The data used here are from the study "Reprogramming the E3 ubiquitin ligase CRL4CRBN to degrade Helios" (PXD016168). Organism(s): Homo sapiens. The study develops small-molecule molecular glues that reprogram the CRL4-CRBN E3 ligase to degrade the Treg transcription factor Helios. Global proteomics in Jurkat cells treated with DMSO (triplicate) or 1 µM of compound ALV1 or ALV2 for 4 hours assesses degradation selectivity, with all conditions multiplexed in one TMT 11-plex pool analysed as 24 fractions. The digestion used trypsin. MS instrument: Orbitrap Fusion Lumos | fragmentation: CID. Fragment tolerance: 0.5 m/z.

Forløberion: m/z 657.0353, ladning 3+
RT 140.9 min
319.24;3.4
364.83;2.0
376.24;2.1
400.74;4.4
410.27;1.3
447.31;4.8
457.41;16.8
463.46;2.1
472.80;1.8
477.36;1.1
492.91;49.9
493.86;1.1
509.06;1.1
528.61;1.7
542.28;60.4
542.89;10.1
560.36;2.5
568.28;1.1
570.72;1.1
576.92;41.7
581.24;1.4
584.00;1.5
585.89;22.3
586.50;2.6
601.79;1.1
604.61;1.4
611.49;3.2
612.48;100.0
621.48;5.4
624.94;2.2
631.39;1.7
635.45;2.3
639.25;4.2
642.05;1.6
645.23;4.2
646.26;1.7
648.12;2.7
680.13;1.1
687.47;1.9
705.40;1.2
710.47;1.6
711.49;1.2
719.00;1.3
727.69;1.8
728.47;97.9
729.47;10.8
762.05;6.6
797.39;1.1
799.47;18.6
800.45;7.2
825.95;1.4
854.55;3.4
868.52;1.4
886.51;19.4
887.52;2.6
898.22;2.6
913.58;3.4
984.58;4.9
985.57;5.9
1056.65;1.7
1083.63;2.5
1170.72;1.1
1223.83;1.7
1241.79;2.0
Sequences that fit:
1) [TMT6plex]-EAGAELLAVSAPALQGSR (99%)
Monoisotopic mass: 1968.0843 Da
Mass error: -0.1 ppm
Backbone bonds with an ion: 10 of 17
From protein: ATPase family gene 2 protein homolog B (AFG2B, Q9BVQ7)
Position in protein: 257-274
Protein's organism: Homo sapiens
Order not shown by the fragments: E1-L7, P12-A13
Fragment ions: {"y3": 319.24, "y4": 447.31, "b7(2+)": 457.41, "b8(2+) or y10(2+)": 492.91, "b9(2+)": 542.28, "y5": 560.36, "b11-18(2+)": 612.48, "b11(2+)": 621.48, "y7": 728.47, "y7 isotope": 729.47, "y8": 799.47, "b16(2+)": 854.55, "y9": 886.51, "y9 isotope": 887.52, "b17(2+)": 898.22, "b7": 913.58, "b8": 984.58, "y10": 985.57, "y11": 1056.65, "b9": 1083.63, "b10": 1170.72}